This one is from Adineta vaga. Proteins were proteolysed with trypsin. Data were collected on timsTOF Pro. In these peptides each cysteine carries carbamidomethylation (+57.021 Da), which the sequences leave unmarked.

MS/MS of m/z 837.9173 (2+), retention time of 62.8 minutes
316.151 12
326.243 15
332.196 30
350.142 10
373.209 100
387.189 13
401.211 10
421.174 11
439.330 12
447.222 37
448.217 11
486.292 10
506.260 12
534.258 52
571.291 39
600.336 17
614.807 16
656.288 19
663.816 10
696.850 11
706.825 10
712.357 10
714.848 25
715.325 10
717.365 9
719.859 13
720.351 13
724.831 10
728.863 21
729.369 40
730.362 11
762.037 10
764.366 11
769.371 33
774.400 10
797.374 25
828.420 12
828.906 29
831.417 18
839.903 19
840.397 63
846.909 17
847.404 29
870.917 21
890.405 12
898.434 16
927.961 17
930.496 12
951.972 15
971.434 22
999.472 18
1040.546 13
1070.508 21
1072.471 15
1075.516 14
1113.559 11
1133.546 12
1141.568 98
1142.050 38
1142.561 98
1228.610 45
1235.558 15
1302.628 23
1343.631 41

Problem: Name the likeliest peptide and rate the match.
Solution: FAIDSPDSLENIPEK
How sure: 99%

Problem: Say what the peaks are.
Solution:
- int IDS, 316.151
- b(3), 332.196
- y(3), 373.209
- int AIDS, 387.189
- b(4), 447.222
- y(4), 486.292
- a(5), 506.260
- b(5), 534.258
- y(10)²⁺, 571.291
- y(5), 600.336
- y(11)²⁺, 614.807
- int PDSLEN, 656.288
- y(12)-NH3²⁺, 663.816
- y(6)-NH3, 712.357
- y(13)-H2O²⁺, 719.859
- y(13)-NH3²⁺, 720.351
- y(13)²⁺, 728.863
- y(6), 729.369
- y(14)²⁺, 764.366
- precursor-H2O²⁺, 828.906
- b(10), 1075.516
- y(10), 1141.568
- y(11), 1228.610
- b(12), 1302.628
- y(12), 1343.631

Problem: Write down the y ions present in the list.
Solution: y3, y4, y5, y6, y10, y11, y12, y13 and y14.